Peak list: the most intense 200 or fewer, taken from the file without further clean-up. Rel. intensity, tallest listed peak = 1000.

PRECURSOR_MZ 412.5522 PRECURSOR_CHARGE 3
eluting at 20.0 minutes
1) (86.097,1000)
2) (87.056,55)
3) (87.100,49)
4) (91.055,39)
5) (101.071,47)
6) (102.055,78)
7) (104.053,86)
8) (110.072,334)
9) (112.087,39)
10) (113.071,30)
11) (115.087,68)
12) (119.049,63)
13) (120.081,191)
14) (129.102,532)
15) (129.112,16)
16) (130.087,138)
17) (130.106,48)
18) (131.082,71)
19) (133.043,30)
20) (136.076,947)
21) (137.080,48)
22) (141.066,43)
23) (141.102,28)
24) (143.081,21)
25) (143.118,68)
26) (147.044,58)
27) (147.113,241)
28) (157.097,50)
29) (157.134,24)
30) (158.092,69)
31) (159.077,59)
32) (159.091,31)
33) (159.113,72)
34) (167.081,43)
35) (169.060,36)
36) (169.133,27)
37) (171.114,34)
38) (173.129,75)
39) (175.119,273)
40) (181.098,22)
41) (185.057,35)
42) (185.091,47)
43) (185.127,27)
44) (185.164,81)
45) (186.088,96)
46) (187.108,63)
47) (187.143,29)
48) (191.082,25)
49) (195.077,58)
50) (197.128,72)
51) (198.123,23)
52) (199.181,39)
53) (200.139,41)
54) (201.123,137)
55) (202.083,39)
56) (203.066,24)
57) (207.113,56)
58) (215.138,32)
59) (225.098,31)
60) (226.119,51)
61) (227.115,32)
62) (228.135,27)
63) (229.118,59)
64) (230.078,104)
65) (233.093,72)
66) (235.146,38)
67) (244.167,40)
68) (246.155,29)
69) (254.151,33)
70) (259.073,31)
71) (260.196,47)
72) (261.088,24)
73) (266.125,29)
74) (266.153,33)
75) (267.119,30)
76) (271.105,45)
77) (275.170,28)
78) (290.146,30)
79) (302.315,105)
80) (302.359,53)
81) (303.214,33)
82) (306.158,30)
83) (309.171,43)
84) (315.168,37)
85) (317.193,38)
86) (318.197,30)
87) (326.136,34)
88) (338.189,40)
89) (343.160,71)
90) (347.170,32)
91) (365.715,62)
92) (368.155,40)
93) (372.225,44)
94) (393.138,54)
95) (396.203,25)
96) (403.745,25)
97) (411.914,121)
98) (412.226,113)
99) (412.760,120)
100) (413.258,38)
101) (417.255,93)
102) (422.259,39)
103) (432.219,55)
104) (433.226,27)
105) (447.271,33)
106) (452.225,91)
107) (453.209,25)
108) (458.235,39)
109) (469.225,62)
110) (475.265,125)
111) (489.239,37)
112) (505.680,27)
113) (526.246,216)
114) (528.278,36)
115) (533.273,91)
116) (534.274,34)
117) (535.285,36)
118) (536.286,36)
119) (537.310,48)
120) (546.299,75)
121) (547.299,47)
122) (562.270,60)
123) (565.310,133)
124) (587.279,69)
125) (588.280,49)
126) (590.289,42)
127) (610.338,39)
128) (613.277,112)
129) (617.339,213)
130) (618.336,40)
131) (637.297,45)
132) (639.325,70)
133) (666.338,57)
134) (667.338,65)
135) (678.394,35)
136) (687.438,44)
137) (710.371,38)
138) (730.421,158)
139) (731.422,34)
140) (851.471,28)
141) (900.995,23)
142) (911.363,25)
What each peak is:
147.113  y1 +K
303.214  y2 +R
417.255  y3 +N
546.299  y4 +E
617.339  y5 +A
309.171  y5^2
730.421  y6 +L
365.715  y6^2
422.259  y7^2 +I
393.138  b3 +YND
129.102  y1-18
130.087  y1-17
528.278  y9-17^2
261.088  b2-17
343.160  internal-NDI
86.097  imm(L/I)
87.056  imm(N)
102.055  imm(E)
112.087  imm(R-17)
129.112  imm(R)
136.076  imm(Y)
87.100  imm(L/I) isotope
130.106  y1-18 isotope
137.080  imm(Y) isotope
547.299  y4 isotope
731.422  y6 isotope
Top hit: YNDILAENRK [0.99]
PTMs: none | Calculated mass: 1234.6306 Da | Precursor mass error: +3.4 ppm | Explained intensity: 39% | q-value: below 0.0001 | From protein: Axonemal p66.0 (QR46_3321, A0A132NRN7) | Location: 167-176 | Taxon: Giardia duodenalis | Precursor neutral mass: 1234.635 Da | Order taken from the database: Y1-D3
Probably co-isolated: SRVDELTDAAR/3 at m/z 411.54, with y1 175.119, y2 246.155, y3 317.193, y4 432.219, b4 458.235, b5 587.279

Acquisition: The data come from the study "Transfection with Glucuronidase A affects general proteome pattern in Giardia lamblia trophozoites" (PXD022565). Source organism: Giardia duodenalis assemblage B. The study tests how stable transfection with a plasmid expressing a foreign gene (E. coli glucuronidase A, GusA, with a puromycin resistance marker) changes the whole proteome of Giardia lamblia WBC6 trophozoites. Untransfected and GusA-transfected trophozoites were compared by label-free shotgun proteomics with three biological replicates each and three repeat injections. Recorded for this sample: strain: WBC6; material: trophozoites; genotype: wild type (untransfected); medium: modified TYI-S-33. The proteins were cleaved with trypsin. The instrument was Q Exactive HF, and the fragmentation method was HCD.